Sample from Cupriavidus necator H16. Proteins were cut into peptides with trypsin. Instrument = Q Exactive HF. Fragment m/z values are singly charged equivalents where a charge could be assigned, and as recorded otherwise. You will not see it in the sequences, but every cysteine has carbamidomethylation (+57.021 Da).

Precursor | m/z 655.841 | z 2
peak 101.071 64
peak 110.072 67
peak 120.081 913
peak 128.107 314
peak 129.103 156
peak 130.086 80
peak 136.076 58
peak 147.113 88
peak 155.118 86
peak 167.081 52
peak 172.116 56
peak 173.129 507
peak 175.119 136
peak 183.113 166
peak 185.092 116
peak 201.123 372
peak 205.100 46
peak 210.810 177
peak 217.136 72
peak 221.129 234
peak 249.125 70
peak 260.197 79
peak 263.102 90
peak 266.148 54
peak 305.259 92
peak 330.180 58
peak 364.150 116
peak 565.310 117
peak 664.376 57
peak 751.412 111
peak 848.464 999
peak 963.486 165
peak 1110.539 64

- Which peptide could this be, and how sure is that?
  VTFDPSVINYR [0.99]

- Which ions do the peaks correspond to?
  m/z 175.119: y1 +R
m/z 565.310: y4 +INY
m/z 664.376: y5 +V
m/z 751.412: y6 +S
m/z 848.464: y7 +P
m/z 963.486: y8 +D
m/z 201.123: b2 +VT
m/z 183.113: b2-H2O
m/z 330.180: b3-H2O
m/z 173.129: a2
m/z 167.081: internal PS-H2O
m/z 185.092: internal PS
m/z 221.129: internal TF-CO
m/z 249.125: internal TF
m/z 263.102: internal FD
m/z 364.150: internal TFD
m/z 120.081: immonium F
m/z 136.076: immonium Y